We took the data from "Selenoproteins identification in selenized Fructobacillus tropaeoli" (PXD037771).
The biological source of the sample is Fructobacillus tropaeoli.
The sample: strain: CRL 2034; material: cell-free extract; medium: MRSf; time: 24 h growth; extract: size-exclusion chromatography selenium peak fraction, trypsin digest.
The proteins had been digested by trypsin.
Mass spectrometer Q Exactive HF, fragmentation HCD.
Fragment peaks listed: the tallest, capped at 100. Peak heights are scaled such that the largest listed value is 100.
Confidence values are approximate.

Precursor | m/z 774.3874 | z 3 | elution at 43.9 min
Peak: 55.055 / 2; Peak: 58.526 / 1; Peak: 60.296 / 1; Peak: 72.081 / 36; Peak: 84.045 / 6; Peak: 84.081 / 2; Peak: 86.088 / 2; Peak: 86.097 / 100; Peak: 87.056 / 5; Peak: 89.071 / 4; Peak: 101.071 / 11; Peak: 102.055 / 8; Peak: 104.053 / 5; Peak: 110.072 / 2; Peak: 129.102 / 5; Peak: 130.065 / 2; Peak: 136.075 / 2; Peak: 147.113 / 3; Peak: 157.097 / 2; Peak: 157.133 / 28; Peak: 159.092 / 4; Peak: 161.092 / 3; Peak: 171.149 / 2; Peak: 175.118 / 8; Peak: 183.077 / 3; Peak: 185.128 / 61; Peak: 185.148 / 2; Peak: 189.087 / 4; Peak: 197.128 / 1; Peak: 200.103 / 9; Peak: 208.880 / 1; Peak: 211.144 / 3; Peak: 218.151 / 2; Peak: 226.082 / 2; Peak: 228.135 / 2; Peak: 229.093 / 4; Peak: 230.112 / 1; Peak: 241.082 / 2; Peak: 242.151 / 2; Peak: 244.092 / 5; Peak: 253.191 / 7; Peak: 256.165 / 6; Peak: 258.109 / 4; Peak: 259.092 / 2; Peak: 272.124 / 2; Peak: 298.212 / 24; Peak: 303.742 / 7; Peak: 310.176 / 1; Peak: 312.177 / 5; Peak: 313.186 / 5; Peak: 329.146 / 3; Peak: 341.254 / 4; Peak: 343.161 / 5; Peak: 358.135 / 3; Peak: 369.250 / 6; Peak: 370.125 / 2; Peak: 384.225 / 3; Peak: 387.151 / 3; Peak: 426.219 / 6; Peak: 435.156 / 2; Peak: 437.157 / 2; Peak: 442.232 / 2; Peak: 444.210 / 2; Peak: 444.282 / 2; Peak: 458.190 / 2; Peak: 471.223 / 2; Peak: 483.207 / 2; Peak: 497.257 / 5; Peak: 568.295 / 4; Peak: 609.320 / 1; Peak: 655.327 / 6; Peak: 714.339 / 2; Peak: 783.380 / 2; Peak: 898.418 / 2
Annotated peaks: 175.118: y1 +R; 312.177: y2 +H; 426.219: y3 +N; 497.257: y4 +A; 568.295: y5 +A; 655.327: y6 +S; 783.380: y7 +Q; 898.418: y8 +D; 185.128: b2 +LA; 298.212: b3 +L; 369.250: b4 +A; 609.320: b6-NH3; 157.133: a2; 341.254: a4; 200.103: int(AQ); 226.082: int(NE-H2O); 228.135: int(LN); 229.093: int(NN); 230.112: int(SAA); 241.082: int(EE-H2O); 244.092: int(NE); 256.165: int(ALA); 258.109: int(QE); 259.092: int(EE); 313.186: int(LAQ); 329.146: int(AQE); 343.161: int(NEV); 358.135: int(NNE); 384.225: int(ALAQ); 387.151: int(QEE); 442.232: int(LAQE); 458.190: int(AQEE); 471.223: int(ELNN); 72.081: Imm-V; 84.045: Imm-E-H2O; 86.097: Imm-L/I; 87.056: Imm-N; 101.071: Imm-Q; 102.055: Imm-E; 110.072: Imm-H
ID: LALAQEELNNEVVDQSAANHR
Posterior probability: 99%
Molecular formula: C96H157N31O36
Precursor error: -0.2 ppm
Intensity explained: 82%
Bond coverage: 11 of 20
Protein match: Chromosome partition protein Smc (smc, A0ABN9YNC5)